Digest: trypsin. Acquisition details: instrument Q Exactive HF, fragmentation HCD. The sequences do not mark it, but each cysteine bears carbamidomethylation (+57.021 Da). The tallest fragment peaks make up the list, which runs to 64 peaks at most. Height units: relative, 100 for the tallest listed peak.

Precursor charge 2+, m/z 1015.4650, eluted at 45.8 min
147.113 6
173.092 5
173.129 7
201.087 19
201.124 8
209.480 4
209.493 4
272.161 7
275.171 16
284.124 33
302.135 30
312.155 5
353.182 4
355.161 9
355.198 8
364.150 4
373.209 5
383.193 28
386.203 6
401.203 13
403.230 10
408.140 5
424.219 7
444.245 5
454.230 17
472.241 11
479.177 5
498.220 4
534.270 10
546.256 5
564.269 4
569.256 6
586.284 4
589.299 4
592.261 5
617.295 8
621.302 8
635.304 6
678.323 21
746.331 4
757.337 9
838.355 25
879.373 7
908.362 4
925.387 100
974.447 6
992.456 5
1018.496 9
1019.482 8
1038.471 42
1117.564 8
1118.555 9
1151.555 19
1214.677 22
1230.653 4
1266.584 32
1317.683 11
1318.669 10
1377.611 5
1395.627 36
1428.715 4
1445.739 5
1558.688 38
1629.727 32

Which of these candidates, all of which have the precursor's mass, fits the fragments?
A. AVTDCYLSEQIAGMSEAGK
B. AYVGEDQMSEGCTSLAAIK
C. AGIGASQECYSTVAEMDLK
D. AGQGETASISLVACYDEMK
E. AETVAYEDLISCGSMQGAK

Option E. Series b and y, matched ions: 3 for A, 1 for B, 3 for C, 1 for D and 21 for E.

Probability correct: 0.99
Fragment assignments:
y1 147.113
y3 275.171
y4 403.230
y5 534.270
y6 621.302
y7 678.323
y8 838.355
y9 925.387
y10 1038.471
y11 1151.555
y12 1266.584
y13 1395.627
y14 1558.688
y15 1629.727
b2 201.087
b3 302.135
b4 401.203
b5 472.241
b6 635.304
b8 879.373
b9 992.456
y2-NH3 201.124
y4-NH3 386.203
y9-NH3 908.362
y13-H2O 1377.611
b3-H2O 284.124
b4-H2O 383.193
b5-H2O 454.230
b6-H2O 617.295
b7-H2O 746.331
b9-H2O 974.447
a2 173.092
a4 373.209
a5 444.245
internal TVA 272.161
internal AYE 364.150
internal YED 408.140
internal AYED 479.177